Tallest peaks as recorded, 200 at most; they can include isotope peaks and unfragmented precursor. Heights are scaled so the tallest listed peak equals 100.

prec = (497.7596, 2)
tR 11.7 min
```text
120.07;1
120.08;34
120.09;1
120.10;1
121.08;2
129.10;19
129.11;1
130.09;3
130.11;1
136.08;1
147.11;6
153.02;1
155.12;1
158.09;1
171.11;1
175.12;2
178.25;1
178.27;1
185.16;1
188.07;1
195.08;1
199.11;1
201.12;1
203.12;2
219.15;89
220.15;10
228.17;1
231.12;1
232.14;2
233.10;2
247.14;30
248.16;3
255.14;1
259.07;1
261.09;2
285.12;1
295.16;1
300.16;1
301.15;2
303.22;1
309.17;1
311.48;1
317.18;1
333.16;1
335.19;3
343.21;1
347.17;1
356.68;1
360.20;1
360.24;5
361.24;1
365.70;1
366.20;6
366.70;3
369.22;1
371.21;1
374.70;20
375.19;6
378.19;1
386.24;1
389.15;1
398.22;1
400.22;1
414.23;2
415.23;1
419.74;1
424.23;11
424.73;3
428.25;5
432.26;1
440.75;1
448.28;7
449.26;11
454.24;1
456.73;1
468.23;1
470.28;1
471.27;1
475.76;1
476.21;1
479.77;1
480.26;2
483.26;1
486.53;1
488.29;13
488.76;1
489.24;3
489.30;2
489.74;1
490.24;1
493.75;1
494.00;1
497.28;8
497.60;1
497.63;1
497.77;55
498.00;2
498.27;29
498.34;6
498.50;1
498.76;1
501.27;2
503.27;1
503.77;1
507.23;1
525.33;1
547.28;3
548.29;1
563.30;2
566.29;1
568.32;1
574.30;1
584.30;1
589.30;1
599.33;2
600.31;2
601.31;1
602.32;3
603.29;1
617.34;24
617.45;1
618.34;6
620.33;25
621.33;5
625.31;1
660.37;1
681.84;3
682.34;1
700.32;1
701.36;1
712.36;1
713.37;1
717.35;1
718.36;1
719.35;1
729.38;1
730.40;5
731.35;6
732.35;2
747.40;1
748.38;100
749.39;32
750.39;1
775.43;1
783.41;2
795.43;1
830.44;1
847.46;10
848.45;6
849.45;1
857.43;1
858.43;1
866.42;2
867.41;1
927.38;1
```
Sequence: FVMEQGRK [99%]
Modifications: none
Elemental formula: C43H71N13O12S
Calculated monoisotopic mass: 993.5066 Da
Observed mass: 993.505 Da
Annotated peaks: 120.08 = imm F, 121.08 = imm F+i, 129.10 = y1-H2O, 130.09 = y1-NH3, 130.11 = y1-H2O+i, 147.11 = y1, 203.12 = int VM-CO, 219.15 = a2, 220.15 = a2+i, 231.12 = int VM, 233.10 = int ME-CO, 247.14 = b2, 261.09 = int ME, 300.16 = y5-H2O^2, 303.22 = y2, 309.17 = y5^2, 343.21 = y3-NH3, 360.24 = y3, 361.24 = y3+i, 374.70 = y6^2, 378.19 = b3, 389.15 = int MEQ, 424.23 = y7^2, 424.73 = y7^2+i, 470.28 = y4-H2O, 471.27 = y4-NH3, 488.29 = y4, 488.76 = precursor-H2O^2, 489.24 = precursor-NH3^2, 489.74 = precursor-NH3^2+i, 490.24 = precursor-NH3^2+2i, 507.23 = b4, 599.33 = y5-H2O, 600.31 = y5-NH3, 617.34 = y5, 618.34 = y5+i, 731.35 = y6-NH3, 732.35 = y6-NH3+i, 748.38 = y6, 749.39 = y6+i, 750.39 = y6+2i, 830.44 = y7-NH3, 847.46 = y7
Likely co-fragmented peptide: FVKGDISTK (2+), giving 335.19 = y3, 432.26 = b4, 448.28 = y4, 563.30 = y5, 620.33 = y6, 660.37 = b6, 747.40 = b7, 848.45 = b8

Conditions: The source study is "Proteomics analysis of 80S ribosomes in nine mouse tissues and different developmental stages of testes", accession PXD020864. The sample is from Mus musculus. For digestion, trypsin was used. Instrument: Orbitrap Fusion Lumos; fragmentation: HCD.